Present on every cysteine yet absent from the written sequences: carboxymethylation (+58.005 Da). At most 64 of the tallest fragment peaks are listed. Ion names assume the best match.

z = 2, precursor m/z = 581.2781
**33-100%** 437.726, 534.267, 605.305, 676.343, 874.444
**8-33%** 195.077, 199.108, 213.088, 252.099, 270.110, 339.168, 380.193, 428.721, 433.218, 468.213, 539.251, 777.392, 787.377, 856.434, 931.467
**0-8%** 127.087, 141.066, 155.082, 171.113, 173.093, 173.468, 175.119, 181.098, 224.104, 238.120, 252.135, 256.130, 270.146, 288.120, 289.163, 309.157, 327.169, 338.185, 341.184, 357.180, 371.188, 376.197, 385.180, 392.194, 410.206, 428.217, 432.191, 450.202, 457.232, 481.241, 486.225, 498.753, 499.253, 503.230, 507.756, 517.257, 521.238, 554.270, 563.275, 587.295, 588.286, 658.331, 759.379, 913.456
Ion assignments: 175.119 [y1 +R]; 289.163 [y2 +N]; 376.197 [y3 +S]; 433.218 [y4 +G]; 534.267 [y5 +T]; 605.305 [y6 +A]; 676.343 [y7 +A]; 777.392 [y8 +T]; 874.444 [y9 +P]; 437.726 [y9(2+)]; 931.467 [y10 +G]; 288.120 [b3 +[Acetyl]-STG]; 486.225 [b5 +PT]; 587.295 [y6-H2O]; 658.331 [y7-H2O]; 759.379 [y8-H2O]; 380.193 [y8-H2O(2+)]; 856.434 [y9-H2O]; 428.721 [y9-H2O(2+)]; 913.456 [y10-H2O]; 457.232 [y10-H2O(2+)]; 507.756 [y11-H2O(2+)]; 213.088 [b2-H2O]; 270.110 [b3-H2O]; 468.213 [b5-H2O]; 539.251 [b6-H2O]; 127.087 [internal-GP-CO]; 155.082 [internal-GP]; 171.113 [internal-PT-CO]; 173.093 [internal-TA]; 181.098 [internal-PT-H2O]; 199.108 [internal-PT]; 238.120 [internal-TGP-H2O]; 252.135 [internal-PTA-H2O]; 256.130 [internal-TGP]; 270.146 [internal-PTA]; 327.169 [internal-GPTA]; 341.184 [internal-PTAA]; 357.180 [internal-TGPT]; 499.253 [internal-PTAATG]
Sequences that fit:
1. [Acetyl]-STGPTAATGSNR: confident
Theoretical neutral mass: 1160.5422 Da
Error: -0.5 ppm
Explained intensity: 82%
Bond coverage: 10 of 11
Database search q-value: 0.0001
Protein: Vesicle-associated membrane protein 3 (VAMP3, Q15836)
Protein positions: 2-13
Protein's organism: Homo sapiens
Order not fixed by the main ion series: S1-T2

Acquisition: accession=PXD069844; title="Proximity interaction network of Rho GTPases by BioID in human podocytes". organism=Homo sapiens. Experimental condition: material: immortalized podocytes, streptavidin pulldown; treatment: BioID bait Rac1; genotype: wild type. Digest: trypsin. The mass spectrometer was Orbitrap Fusion.